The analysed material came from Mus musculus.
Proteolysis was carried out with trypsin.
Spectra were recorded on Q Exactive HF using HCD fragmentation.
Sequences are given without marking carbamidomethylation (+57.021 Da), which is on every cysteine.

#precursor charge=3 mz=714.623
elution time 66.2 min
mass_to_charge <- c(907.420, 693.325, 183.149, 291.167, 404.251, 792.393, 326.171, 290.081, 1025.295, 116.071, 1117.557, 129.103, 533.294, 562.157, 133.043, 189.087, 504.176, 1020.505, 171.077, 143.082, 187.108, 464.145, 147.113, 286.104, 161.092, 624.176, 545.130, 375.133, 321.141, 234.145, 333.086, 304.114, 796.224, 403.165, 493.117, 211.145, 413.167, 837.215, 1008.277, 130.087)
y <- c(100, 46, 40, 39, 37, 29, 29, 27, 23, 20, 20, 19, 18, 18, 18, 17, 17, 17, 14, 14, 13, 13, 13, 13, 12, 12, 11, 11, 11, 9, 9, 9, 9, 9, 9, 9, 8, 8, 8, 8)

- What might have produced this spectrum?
  STDCCGDNDPIDVCEIGSK
Confidence: 0.99

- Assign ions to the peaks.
  129.103 is y1-H2O | 130.087 is y1-NH3 | 133.043 is immonium C(cam) | 147.113 is y1 | 161.092 is a2 | 171.077 is b2-H2O | 183.149 is internal PI-CO | 189.087 is b2 | 211.145 is internal PI | 234.145 is y2 | 286.104 is b3-H2O | 290.081 is internal CE | 291.167 is y3 | 304.114 is b3 | 326.171 is internal DPI | 333.086 is internal CGD | 375.133 is internal DVC | 403.165 is internal CEI | 404.251 is y4 | 464.145 is b4 | 493.117 is internal DCCG | 504.176 is internal DVCE | 533.294 is y5 | 624.176 is b5 | 693.325 is y6 | 792.393 is y7 | 796.224 is b7 | 907.420 is y8 | 1008.277 is b9-NH3 | 1020.505 is y9 | 1025.295 is b9 | 1117.557 is y10

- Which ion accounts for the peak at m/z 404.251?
  m/z 404.251 = y4; the last 4 residues (IGSK), charge 1+.

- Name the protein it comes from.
  Inorganic pyrophosphatase 2, mitochondrial (Ppa2, Q91VM9), residues 153 to 171.

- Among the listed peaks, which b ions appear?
  b2, b3, b4, b5, b7 and b9.

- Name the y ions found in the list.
  y1, y2, y3, y4, y5, y6, y7, y8, y9 and y10.